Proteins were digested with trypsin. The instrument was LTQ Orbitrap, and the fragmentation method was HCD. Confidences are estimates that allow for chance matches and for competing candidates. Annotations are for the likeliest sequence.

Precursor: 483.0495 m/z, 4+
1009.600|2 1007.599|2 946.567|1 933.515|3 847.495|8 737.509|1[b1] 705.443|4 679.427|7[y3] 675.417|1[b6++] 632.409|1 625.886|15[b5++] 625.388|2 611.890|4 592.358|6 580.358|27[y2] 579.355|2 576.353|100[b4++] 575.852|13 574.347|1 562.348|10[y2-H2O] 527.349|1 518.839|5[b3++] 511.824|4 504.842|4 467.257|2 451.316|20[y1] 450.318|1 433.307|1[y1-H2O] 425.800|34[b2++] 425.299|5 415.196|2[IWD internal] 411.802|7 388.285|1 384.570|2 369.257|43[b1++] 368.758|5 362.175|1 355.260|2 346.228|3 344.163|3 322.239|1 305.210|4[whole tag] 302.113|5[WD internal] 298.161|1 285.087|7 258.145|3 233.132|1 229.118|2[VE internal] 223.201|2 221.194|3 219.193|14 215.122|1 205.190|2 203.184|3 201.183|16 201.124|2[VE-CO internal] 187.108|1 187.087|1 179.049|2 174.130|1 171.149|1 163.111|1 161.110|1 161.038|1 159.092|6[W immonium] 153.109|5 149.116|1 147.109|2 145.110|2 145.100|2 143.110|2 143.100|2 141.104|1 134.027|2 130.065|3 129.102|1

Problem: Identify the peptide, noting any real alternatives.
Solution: (itraq8)-K(itraq8)IWDVVEK(itraq8) - 90%

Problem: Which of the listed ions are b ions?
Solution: b1, b2, b3, b4, b5 and b6.

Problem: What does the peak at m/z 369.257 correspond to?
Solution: The peak at m/z 369.257 is assigned to b1++, which represents the first residue (K), charge 2+.

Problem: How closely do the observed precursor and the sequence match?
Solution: The calculated m/z is 483.0539, so the error is -9.0 ppm.